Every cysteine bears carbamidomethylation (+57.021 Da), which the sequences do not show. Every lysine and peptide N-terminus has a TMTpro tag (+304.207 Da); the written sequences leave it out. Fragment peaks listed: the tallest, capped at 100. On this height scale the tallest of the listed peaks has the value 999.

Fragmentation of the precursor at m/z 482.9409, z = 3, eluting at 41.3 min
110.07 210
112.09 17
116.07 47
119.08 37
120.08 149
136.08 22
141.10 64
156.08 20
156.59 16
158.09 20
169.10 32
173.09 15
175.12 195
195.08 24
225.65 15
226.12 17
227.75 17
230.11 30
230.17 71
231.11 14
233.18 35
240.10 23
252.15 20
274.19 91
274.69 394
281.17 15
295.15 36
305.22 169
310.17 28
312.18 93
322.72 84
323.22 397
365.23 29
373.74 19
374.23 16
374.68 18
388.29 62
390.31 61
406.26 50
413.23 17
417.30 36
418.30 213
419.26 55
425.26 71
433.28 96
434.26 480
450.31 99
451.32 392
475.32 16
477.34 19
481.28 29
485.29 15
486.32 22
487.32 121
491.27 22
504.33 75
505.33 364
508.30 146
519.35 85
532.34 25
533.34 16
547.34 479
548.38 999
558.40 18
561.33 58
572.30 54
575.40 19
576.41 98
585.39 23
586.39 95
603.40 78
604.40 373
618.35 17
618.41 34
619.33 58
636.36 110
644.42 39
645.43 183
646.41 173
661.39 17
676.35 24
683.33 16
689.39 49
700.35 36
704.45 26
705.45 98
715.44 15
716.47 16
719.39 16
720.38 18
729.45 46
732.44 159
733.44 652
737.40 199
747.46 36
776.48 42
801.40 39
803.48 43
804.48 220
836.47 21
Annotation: y1 +R = 175.12 | y2 +H = 312.18 | y2²⁺ = 156.59 | y3 +I = 425.26 | y4 +M(ox) = 572.30 | y5 +Q = 700.35 | y6 +T = 801.40 | b1 +E = 434.26 | b2 +L = 547.34 | b3 +V = 646.41 | b4 +T = 747.46 | y1-NH3 = 158.09 | y2-NH3 = 295.15 | y4-CH4SO = 508.30 | y5-CH4SO = 636.36 | y5-NH3 = 683.33 | y6-CH4SO = 737.40 | y7-CH4SO = 836.47 | b4-H2O = 729.45 | a1 = 406.26 | a2 = 519.35 | a3 = 618.41 | H immonium = 110.07 | R-NH3 immonium = 112.09 | whole tag = 305.22
Call: ELVTQM(ox)IHR [99%]
Precursor mass error: +1.6 ppm; Explained intensity: 29%; Bond coverage: 8 of 8; Protein: Phosphoinositide 3-kinase regulatory subunit 4 (PIK3R4, Q99570); Species: Homo sapiens; Measured neutral mass: 1445.801 Da; Order not shown by the fragments: none

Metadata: Sample species: Homo sapiens. Experimental condition: material: cells. The protease here was trypsin. Precursor fragmentation: HCD.